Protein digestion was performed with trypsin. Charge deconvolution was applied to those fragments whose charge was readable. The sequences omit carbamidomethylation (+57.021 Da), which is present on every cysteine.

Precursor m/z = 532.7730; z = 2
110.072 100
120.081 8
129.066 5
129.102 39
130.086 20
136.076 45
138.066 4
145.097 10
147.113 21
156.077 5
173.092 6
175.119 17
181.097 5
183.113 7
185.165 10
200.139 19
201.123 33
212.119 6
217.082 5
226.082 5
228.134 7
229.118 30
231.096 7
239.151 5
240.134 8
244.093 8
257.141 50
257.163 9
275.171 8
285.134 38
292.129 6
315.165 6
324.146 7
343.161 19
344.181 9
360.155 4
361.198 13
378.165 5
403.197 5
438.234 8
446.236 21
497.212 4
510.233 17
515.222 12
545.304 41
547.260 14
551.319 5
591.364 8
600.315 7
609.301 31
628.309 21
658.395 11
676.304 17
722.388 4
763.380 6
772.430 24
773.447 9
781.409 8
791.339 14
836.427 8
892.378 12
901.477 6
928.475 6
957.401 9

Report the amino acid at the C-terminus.
Arginine, symbol R.

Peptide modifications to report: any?
Yes. On the peptide: oxidation on M8.

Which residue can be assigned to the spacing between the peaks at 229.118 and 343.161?
A difference of 114.043 is observed; it matches asparagine (N), residue mass 114.043.

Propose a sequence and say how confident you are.
- VENIVSTM[Oxidation]R [secure, 99%]

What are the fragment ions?
175.12 y1 | 201.12 a2 | 229.12 b2 | 315.17 a3 | 343.16 b3 | 438.23 b4-18 | 446.24 y4-64 | 510.23 y4 | 545.30 y5-64 | 609.30 y5 | 722.39 y6 | 772.43 y7-64 | 836.43 y7 | 901.48 y8-64